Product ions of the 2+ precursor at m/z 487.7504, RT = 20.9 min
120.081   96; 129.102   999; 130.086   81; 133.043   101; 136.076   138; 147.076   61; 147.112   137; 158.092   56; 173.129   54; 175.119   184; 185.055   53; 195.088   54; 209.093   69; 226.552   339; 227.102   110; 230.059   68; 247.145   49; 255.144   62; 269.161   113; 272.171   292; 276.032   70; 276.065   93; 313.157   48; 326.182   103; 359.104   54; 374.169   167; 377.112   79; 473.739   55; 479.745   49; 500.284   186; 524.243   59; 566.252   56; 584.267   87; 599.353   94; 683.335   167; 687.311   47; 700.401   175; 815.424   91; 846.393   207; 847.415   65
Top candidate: KYVEEGHL
Match confidence: high
Mods: none; Calculated monoisotopic mass: 973.4869 Da; Precursor mass error: -0.7 ppm; Explained intensity: 17%; Bond coverage: 5 of 7; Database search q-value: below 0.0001; From protein: Putative K(+)-stimulated pyrophosphate-energized sodium pump (hppA, H9UE74); Position in protein: 591-598; Observed mass: 973.486 Da; Stretches of unproven order: H7-L8
Labelled peaks: [(269.161, "y2"), (326.182, "y3"), (584.267, "y5"), (683.335, "y6"), (846.393, "y7"), (566.252, "y5-H2O"), (136.076, "immonium Y")]

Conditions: Taxon: Fervidobacterium pennivorans DSM 9078. Recorded for this sample: strain: DSM 9078; genome: CP003260. The peptides result from digestion with trypsin. Instrument = Orbitrap Exploris 480.